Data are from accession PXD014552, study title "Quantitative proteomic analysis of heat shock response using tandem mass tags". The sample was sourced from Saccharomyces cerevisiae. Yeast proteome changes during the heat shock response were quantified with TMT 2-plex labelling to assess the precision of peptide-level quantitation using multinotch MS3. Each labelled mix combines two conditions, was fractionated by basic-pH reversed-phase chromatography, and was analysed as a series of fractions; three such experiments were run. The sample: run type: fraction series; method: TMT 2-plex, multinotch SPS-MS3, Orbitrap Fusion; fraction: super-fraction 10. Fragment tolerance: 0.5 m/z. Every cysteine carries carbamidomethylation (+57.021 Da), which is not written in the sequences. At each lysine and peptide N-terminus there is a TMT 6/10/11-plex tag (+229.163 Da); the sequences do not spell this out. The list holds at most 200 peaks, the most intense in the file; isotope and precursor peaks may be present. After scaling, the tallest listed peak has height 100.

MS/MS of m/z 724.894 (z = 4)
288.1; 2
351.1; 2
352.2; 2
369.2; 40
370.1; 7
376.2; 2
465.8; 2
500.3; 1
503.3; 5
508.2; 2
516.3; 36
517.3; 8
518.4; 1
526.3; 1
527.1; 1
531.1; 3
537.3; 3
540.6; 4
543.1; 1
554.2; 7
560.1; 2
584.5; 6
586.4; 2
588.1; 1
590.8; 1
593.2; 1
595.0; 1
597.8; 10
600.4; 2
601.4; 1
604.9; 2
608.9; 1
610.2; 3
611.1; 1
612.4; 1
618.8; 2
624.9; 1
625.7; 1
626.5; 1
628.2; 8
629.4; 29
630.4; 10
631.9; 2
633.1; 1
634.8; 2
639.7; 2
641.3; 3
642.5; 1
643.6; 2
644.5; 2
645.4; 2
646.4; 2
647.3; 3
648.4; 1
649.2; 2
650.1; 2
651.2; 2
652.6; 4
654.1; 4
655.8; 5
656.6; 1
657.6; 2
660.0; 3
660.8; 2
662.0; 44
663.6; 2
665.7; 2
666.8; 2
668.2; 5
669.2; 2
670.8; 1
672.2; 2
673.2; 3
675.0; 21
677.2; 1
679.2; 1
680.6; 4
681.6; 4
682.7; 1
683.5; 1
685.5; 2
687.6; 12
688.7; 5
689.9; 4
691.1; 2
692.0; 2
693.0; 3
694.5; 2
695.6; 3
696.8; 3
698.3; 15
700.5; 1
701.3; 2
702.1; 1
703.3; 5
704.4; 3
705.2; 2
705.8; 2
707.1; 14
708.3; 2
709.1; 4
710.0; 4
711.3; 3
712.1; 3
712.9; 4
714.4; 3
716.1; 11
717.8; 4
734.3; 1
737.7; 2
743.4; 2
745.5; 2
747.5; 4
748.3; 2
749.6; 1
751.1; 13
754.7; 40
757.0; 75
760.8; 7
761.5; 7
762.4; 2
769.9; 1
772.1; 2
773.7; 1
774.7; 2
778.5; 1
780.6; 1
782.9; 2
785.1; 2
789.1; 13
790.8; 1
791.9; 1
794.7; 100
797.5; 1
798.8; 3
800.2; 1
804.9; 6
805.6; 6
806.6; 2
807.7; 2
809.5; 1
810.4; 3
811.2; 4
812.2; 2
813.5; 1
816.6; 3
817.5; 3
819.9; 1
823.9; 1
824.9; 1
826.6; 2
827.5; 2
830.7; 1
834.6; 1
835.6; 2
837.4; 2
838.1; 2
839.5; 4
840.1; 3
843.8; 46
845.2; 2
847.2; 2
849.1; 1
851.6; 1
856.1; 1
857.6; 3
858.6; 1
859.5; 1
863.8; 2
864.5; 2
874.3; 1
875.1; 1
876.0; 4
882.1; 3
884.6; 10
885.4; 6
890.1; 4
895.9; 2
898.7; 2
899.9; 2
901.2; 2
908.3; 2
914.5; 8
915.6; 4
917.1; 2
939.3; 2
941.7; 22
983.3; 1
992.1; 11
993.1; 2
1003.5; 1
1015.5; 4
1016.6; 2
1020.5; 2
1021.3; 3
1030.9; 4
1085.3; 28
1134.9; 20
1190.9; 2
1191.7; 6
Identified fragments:
369.2 y3
516.3 y4
629.4 y5
1015.5 y9
698.3 b8++
754.7 b9++
941.7 b12++
992.1 b13++
1085.3 b15++
1134.9 b16++
370.1 y3 M+1
517.3 y4 M+1
630.4 y5 M+1
1016.6 y9 M+1
Leading candidate: AYTEKDDLITCLTGEVIFPPR - 99%
Chemical formula: C125[13C]8H212N28[15N]2O39S; Monoisotopic mass: 2895.5458 Da; Share of listed intensity explained: 26%; Bond coverage: 8 of 20; Protein match: Phosphatidylglycerol/phosphatidylinositol transfer protein (NPC2, Q12408); Position in protein: 153-173; Observed mass: 2895.547 Da